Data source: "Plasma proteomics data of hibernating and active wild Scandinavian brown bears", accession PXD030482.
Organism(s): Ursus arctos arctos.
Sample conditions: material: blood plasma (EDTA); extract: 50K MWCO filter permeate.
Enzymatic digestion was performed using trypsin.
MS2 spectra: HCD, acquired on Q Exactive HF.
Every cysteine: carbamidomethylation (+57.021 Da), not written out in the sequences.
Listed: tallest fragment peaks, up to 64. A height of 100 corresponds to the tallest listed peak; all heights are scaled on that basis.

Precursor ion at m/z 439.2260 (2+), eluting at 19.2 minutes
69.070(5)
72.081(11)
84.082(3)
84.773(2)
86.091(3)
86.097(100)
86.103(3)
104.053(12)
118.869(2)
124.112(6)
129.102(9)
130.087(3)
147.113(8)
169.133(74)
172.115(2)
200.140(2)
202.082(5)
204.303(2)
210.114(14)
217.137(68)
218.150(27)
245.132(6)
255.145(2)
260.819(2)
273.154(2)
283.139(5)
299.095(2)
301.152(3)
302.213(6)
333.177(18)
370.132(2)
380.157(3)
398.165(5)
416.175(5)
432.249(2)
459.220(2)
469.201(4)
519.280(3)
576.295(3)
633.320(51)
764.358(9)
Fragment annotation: 147.11 [y1], 218.15 [y2], 333.18 [y3], 432.25 [y4], 519.28 [y5], 576.30 [y6], 633.32 [y7], 764.36 [y8], 245.13 [b2], 129.10 [y1-18], 130.09 [y1-17], 200.14 [y2-18], 217.14 [a2], 202.08 [int(GGS)], 301.15 [int(GGSV)], 72.08 [immonium V], 84.08 [immonium K-17], 86.10 [immonium L/I], 104.05 [immonium M]
Call: IMGGSVDAK
Assignment confidence: firm
Chemical formula: C36H64N10O13S
Monoisotopic mass: 876.4375 Da
Precursor error: -0.1 ppm
Share of listed intensity explained: 69%
Cleavages seen: 8 of 8
Precursor neutral mass: 876.437 Da
Order taken from the database: none